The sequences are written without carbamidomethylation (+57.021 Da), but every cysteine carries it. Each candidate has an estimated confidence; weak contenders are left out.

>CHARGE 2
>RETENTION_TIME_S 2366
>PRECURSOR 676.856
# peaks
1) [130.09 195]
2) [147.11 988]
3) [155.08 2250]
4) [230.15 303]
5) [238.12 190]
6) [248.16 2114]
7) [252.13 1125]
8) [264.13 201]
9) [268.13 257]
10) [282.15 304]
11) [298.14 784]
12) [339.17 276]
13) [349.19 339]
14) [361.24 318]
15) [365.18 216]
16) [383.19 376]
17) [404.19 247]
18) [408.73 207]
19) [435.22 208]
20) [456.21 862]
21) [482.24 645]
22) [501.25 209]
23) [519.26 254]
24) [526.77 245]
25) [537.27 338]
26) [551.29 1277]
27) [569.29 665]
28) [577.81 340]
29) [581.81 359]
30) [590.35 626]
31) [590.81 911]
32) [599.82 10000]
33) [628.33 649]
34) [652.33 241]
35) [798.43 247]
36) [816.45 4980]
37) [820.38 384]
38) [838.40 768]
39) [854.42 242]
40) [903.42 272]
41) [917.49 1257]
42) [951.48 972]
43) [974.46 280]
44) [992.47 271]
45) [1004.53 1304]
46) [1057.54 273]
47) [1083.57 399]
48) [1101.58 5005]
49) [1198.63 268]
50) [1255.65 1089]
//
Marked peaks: {"147.11": "y1+ +K", "248.16": "y2+ +T", "361.24": "y3+ +I", "590.35": "y6+ +ASA", "816.45": "y8+ +PE", "408.73": "y8++", "917.49": "y9+ +T", "1004.53": "y10+ +S", "1101.58": "y11+ +P", "551.29": "y11++", "1198.63": "y12+ +P", "599.82": "y12++", "1255.65": "y13+ +G", "628.33": "y13++", "155.08": "b2+ +PG", "252.13": "b3+ +P", "349.19": "b4+ +P", "537.27": "b6+ +ST", "992.47": "b11+", "130.09": "y1-NH3+", "230.15": "y2-H2O+", "798.43": "y8-H2O+", "1083.57": "y11-H2O+", "590.81": "y12-H2O++", "519.26": "b6-H2O+", "903.42": "b10-H2O+", "974.46": "b11-H2O+", "264.13": "internal PPS-H2O", "282.15": "internal PPS", "298.14": "internal PEA", "339.17": "internal GPPS", "383.19": "internal PPST", "456.21": "internal PEASA", "569.29": "internal PEASAI"}
Proposed peptide: PGPPSTPEASAITK (confident, 99%)
Chemical formula: C59H97N15O21 | Theoretical neutral mass: 1351.6983 Da | Bond coverage: 10 of 13 | Protein match: Titin (Ttn, A2ASS6) | Organism: Mus musculus | Precursor neutral mass: 1351.697 Da | Residues whose order the peaks leave open: P7-E8, A9-A11

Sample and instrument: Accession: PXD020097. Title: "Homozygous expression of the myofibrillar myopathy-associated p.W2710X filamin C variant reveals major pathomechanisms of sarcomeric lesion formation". The biological material was derived from Mus musculus. Sample details: material: soleus muscle fiber sarcoplasm, laser-microdissected; extract: tryptic digest. The proteins had been digested by trypsin. The instrument was Q Exactive.